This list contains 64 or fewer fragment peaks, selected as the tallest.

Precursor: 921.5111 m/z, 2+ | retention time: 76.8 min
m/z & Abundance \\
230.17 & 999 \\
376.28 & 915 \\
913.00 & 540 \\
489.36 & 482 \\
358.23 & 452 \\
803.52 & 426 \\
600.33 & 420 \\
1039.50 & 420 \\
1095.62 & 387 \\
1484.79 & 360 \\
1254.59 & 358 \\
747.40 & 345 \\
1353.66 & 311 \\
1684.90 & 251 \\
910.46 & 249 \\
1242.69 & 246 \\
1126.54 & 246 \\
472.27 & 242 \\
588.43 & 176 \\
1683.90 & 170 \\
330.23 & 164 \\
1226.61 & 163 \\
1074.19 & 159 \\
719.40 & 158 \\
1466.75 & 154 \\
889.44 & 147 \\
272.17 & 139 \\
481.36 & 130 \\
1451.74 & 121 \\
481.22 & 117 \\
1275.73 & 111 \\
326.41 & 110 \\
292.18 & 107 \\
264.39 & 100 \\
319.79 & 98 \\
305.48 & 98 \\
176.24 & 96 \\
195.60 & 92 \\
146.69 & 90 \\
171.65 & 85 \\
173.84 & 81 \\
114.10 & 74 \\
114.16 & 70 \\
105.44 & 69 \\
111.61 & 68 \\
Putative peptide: [TMT6plex]-QNQFYESQVIK[TMT6plex]
Conf.: 0.99
Runners-up: -
Elemental formula: C78[13C]8H134N18[15N]2O24 | Calculated mass: 1841.0089 Da | Mass error: -0.7 ppm | Explained intensity: 76% | Bonds covered: 10 of 10 | Source protein: Uncharacterized protein (HNRNPUL1, A0ABI7XBA3) | Residues: 107-117 | Organism: Felis catus | Precursor neutral mass: 1841.008 Da
Assignments: tag ion (230.17), a1+ (330.23), b1+ (358.23), y1+ (376.28), b2+ (472.27), y2+ (489.36), y3+ (588.43), b3+ (600.33), a4+ (719.40), b4+ (747.40), y5+ (803.52), b5+ (910.46), p-NH3++ (913.00), b6+ (1039.50), y7+ (1095.62), b7+ (1126.54), a8+ (1226.61), y8+ (1242.69), b8+ (1254.59), b9+ (1353.66), b10+ (1466.75), y10+ (1484.79)

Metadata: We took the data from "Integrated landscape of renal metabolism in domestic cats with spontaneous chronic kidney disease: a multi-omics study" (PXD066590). The sample was taken from Felis catus. The sample: material: kidney cortex. For digestion, trypsin was used. The mass spectrometer was Orbitrap Fusion Lumos.